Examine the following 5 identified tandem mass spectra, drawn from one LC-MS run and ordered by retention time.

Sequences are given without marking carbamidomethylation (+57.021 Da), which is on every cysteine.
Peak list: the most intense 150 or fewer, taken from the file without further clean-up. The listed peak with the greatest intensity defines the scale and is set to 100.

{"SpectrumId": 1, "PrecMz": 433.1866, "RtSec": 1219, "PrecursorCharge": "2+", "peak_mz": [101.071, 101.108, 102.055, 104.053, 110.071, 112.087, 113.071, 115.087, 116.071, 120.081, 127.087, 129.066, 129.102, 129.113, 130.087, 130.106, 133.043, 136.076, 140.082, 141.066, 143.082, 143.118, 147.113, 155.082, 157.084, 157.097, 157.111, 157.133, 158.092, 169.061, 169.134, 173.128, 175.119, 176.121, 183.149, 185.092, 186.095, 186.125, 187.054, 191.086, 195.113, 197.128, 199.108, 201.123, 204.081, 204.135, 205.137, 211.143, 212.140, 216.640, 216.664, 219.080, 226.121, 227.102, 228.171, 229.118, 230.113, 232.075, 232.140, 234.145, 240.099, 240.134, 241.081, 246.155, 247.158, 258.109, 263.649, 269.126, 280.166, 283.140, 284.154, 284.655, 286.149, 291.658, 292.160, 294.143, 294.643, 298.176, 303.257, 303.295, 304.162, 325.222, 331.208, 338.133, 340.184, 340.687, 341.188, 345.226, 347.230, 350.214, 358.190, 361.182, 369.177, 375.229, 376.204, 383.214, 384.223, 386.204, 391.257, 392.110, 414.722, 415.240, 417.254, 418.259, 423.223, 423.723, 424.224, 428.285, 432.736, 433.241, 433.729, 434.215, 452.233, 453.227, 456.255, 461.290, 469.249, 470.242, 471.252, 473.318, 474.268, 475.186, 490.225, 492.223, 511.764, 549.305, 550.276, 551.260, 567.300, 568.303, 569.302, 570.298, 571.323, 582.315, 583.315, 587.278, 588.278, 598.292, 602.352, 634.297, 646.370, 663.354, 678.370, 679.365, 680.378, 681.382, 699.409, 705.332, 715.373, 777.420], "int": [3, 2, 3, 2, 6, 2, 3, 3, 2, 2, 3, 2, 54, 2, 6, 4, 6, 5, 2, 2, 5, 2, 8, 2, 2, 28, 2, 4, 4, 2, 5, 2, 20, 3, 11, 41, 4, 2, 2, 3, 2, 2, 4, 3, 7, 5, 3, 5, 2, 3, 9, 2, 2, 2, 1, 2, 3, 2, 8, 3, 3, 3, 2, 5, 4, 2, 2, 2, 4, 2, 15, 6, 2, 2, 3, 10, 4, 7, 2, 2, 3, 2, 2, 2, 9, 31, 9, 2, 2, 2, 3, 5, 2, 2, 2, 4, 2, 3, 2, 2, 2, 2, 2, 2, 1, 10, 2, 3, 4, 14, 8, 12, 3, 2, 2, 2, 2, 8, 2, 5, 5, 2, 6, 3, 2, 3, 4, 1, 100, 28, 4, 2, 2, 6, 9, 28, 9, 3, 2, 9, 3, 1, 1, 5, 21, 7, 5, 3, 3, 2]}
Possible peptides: {"CACGIER": 0.90}
Molecular formula: C32H56N12O12S2
Theoretical neutral mass: 864.3582 Da
Protein match: Contactin-associated protein-like 2 (CNTNAP2, Q9UHC6)
Organism: Homo sapiens
Observed mass: 864.359 Da
Interpreted peaks:
  175.119 y1
  304.162 y2
  474.268 y4
  634.297 y5
  705.332 y6
  232.075 b2
  392.110 b3
  158.092 y1-NH3
  286.149 y2-H2O
  456.255 y4-H2O
  133.043 a1
  204.081 a2
  102.055 imm(E)
  112.087 imm(R-NH3)
  129.113 imm(R)
  176.121 y1 iso1

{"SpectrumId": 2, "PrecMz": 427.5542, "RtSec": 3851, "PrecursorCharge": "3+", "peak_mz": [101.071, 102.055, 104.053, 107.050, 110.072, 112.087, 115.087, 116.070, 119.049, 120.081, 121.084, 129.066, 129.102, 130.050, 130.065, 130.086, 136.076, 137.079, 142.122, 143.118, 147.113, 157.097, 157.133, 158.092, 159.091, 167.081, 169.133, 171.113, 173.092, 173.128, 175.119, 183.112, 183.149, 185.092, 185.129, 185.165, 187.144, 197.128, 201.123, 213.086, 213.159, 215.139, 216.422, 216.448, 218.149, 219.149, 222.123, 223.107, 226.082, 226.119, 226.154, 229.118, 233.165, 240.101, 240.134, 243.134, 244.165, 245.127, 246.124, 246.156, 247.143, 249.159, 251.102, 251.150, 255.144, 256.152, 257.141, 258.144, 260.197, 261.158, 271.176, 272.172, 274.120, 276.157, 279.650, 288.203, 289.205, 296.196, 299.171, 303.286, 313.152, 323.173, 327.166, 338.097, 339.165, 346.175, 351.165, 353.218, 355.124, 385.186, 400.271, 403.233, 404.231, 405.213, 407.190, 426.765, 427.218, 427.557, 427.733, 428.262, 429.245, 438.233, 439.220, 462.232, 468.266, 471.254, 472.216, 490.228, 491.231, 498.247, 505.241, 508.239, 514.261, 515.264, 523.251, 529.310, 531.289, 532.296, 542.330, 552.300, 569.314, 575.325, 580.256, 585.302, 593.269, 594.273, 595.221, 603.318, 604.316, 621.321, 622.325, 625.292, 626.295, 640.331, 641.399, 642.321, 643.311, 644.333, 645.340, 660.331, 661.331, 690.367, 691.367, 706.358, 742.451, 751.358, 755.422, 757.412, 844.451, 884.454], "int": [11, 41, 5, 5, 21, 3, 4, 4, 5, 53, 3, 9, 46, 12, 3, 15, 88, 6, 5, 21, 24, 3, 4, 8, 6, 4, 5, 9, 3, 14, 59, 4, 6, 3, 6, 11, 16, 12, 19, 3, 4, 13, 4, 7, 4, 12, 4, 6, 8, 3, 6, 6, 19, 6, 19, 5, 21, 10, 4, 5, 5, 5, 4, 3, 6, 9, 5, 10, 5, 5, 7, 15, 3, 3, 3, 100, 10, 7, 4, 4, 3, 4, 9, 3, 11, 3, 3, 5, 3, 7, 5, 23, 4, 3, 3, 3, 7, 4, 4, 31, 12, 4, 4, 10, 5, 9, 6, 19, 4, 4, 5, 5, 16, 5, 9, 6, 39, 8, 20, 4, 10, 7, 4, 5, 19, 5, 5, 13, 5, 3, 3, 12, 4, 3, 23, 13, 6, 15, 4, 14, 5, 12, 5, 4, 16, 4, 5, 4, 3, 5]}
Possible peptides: {"EKYSLEQDIR": 0.90}
Molecular formula: C55H89N15O20
Theoretical neutral mass: 1279.6408 Da
Observed mass: 1279.641 Da
Interpreted peaks:
  175.119 y1
  288.203 y2
  403.233 y3
  531.289 y4
  660.331 y5
  258.144 b2
  508.239 b4
  621.321 b5
  158.092 y1-NH3
  271.176 y2-NH3
  514.261 y4-NH3
  257.141 y4-H2O^2
  642.321 y5-H2O
  240.134 b2-H2O
  490.228 b4-H2O
  603.318 b5-H2O
  102.055 a1
  427.557 precursor^3
  101.071 imm(Q)
  112.087 imm(R-NH3)
  136.076 imm(Y)
  137.079 imm(Y) iso1
  289.205 y2 iso1
  491.231 b4-H2O iso1
  515.264 y4-NH3 iso1
  532.296 y4 iso1
  604.316 b5-H2O iso1
  661.331 y5 iso1

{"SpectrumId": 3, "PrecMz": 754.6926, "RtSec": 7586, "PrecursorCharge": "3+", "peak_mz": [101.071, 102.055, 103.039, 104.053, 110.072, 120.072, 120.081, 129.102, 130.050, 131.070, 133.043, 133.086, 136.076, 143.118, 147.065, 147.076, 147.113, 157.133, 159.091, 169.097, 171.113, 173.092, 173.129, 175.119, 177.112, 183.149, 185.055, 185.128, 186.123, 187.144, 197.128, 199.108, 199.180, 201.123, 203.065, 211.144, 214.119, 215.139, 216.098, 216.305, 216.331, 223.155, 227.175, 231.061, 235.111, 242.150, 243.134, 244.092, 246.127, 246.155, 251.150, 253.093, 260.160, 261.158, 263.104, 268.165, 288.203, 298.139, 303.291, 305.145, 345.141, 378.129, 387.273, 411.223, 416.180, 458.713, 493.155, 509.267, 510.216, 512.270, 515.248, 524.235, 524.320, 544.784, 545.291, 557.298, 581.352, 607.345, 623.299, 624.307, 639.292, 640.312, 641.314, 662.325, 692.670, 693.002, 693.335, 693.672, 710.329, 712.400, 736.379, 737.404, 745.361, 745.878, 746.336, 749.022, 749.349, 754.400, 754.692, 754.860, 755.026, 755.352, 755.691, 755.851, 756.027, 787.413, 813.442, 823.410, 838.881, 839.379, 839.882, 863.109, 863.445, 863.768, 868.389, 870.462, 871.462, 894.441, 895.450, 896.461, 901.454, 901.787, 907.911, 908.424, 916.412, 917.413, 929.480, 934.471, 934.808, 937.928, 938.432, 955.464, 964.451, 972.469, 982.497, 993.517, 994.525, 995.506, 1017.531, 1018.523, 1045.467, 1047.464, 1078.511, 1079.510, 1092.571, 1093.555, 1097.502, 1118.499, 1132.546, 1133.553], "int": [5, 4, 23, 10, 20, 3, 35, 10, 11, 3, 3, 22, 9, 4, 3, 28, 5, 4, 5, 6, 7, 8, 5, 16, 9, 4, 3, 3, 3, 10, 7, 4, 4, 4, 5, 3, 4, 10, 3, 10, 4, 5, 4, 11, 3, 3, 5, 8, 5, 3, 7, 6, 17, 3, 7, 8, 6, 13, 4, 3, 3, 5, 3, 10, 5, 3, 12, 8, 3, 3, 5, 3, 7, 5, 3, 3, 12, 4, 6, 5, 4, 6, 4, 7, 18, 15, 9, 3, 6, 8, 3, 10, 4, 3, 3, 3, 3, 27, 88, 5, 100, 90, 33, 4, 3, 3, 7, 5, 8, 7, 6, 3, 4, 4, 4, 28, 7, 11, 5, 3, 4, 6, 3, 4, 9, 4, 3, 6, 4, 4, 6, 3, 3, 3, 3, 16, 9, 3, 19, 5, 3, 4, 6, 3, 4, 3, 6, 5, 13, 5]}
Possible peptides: {"ADALREEMEEAANRVEICR": 0.90}
Molecular formula: C90H152N30O34S2
Theoretical neutral mass: 2261.0529 Da
Protein match: Rho GTPase-activating protein 44 (ARHGAP44, Q17R89)
Organism: Homo sapiens
Observed mass: 2261.056 Da
Interpreted peaks:
  175.119 y1
  1017.531 y8
  509.267 y8^2
  544.784 y9^2
  868.389 y14^2
  692.670 y17^3
  916.412 b8
  458.713 b8^2
  1045.467 b9
  907.911 b16^2
  964.451 b17^2
  937.928 y15-NH3^2
  955.464 b17-H2O^2
  749.022 precursor-NH3^3
  754.692 precursor^3
  102.055 imm(E)
  104.053 imm(M)
  133.043 imm(C(cam))
  693.002 y17^3 iso1
  693.335 y17^3 iso2
  693.672 y17^3 iso3
  755.026 precursor^3 iso1
  917.413 b8 iso1
  938.432 y15-NH3^2 iso1

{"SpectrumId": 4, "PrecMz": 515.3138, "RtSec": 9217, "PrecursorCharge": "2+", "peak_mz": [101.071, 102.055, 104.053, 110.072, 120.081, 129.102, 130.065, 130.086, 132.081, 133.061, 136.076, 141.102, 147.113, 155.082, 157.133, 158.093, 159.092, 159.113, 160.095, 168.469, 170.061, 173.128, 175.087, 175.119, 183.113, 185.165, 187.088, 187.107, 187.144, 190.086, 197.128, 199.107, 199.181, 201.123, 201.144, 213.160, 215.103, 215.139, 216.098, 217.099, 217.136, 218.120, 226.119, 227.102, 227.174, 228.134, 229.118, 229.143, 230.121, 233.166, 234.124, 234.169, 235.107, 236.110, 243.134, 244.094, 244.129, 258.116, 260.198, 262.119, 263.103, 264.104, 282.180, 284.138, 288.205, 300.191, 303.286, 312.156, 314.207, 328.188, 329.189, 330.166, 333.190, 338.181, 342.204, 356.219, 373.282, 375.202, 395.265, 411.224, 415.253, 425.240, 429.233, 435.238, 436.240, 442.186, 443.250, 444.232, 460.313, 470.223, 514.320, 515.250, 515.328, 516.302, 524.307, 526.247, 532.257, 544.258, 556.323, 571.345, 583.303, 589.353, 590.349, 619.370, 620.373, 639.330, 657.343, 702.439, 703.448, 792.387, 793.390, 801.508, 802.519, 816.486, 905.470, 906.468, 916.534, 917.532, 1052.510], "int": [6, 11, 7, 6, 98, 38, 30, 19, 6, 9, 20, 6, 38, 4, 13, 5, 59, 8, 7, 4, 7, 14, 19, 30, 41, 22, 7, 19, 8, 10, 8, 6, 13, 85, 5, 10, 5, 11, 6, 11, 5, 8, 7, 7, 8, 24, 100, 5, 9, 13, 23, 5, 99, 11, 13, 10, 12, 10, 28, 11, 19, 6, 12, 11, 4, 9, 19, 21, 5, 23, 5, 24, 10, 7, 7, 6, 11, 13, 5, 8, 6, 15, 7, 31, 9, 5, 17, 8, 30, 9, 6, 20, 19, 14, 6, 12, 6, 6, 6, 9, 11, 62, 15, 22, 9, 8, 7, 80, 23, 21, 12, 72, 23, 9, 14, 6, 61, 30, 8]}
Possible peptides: {"LDVLESLIK": 0.99}
Molecular formula: C47H84N10O15
Theoretical neutral mass: 1028.6118 Da
Protein match: Dystonin (DST, Q03001)
Organism: Homo sapiens
Observed mass: 1028.613 Da
Interpreted peaks:
  147.113 y1
  260.198 y2
  373.282 y3
  460.313 y4
  589.353 y5
  702.439 y6
  801.508 y7
  916.534 y8
  229.118 b2
  328.188 b3
  657.343 b6
  129.102 y1-H2O
  130.086 y1-NH3
  571.345 y5-H2O
  639.330 b6-H2O
  201.123 a2
  300.191 a3
  312.156 internal-LES-H2O
  314.207 internal-SLI
  330.166 internal-LES
  342.204 internal-VLE
  429.233 internal-VLES
  443.250 internal-LESL
  102.055 imm(E)
  230.121 b2 iso1
  329.189 b3 iso1
  703.448 y6 iso1
  917.532 y8 iso1

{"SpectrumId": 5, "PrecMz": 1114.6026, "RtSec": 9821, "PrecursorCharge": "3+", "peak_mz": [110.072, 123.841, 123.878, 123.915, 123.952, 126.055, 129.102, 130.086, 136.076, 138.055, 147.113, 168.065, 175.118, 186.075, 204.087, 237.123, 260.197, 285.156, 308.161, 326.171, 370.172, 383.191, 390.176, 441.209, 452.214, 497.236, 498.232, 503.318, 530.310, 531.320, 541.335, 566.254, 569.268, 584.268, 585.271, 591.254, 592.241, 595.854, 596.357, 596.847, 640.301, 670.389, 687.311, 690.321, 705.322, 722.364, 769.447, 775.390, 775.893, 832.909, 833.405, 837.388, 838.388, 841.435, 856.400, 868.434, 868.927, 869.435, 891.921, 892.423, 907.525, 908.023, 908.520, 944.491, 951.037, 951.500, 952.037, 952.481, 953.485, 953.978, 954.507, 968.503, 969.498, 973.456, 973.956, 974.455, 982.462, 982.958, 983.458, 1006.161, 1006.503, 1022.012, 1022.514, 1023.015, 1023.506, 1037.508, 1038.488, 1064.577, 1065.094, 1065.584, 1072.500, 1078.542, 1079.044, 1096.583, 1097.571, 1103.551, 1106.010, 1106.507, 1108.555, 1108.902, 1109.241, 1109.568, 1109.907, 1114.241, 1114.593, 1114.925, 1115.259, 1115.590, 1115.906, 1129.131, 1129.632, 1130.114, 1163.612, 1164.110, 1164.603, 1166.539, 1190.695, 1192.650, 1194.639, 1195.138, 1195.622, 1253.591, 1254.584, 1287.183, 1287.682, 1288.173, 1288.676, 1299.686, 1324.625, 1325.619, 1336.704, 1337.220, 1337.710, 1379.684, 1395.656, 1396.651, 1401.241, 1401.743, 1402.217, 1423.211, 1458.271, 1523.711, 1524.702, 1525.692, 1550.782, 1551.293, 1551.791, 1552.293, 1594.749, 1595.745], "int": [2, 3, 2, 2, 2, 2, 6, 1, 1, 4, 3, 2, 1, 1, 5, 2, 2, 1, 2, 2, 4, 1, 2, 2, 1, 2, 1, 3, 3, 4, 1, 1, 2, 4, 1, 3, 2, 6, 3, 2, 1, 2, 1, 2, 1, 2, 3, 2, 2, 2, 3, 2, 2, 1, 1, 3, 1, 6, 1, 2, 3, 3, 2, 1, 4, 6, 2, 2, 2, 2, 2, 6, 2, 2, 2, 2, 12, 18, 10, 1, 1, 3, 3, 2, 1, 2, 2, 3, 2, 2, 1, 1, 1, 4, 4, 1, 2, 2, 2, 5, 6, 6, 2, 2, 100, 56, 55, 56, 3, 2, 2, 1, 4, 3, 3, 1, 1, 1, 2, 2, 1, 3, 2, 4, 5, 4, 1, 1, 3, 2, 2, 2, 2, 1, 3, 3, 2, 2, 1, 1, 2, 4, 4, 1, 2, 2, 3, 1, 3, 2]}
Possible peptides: {"KIGELEVGQMENISPGQIIDEPIRPVNIPR": 0.90}
Molecular formula: C146H245N41O46S
Theoretical neutral mass: 3340.7813 Da
Protein match: Unconventional myosin-Va (MYO5A, Q9Y4I1)
Organism: Homo sapiens
Observed mass: 3340.786 Da
Interpreted peaks:
  175.118 y1
  1190.695 y10
  595.854 y10^2
  907.525 y16^2
  951.037 y17^2
  1064.577 y19^2
  1129.131 y20^2
  1194.639 y21^2
  1287.183 y23^2
  1336.704 y24^2
  1401.241 y25^2
  1550.782 y28^2
  541.335 b5
  670.389 b6
  769.447 b7
  954.507 b9
  832.909 b16-H2O^2
  833.405 b16-NH3^2
  596.357 y10^2 iso1
  908.023 y16^2 iso1
  908.520 y16^2 iso2
  1129.632 y20^2 iso1
  1195.138 y21^2 iso1
  1287.682 y23^2 iso1
  1288.173 y23^2 iso2
  1288.676 y23^2 iso3
  1401.743 y25^2 iso1
  1551.293 y28^2 iso1
  1551.791 y28^2 iso2
  1552.293 y28^2 iso3
Probable co-eluting peptide: YTPSGQAGAAASESLFVSNHAY (2+, m/z 1114.52): y3 390.176, y5 591.254, y6 690.321, b7 705.322, y7 837.388, y9 1037.508, y12 1324.625, y13 1395.656, y15 1523.711, y16 1594.749

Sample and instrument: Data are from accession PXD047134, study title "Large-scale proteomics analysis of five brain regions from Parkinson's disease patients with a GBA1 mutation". The sample comes from Homo sapiens. Tissue lysed in 5% SDS, S-Trap digestion with trypsin, nanoUPLC C18 (T3 HSS) 150 min gradient, Q Exactive HFX, data-dependent acquisition Top20. The sample: material: brain tissue; clinical group: idiopathic Parkinson's disease. The enzyme used for digestion was trypsin. Ions fragmented via HCD.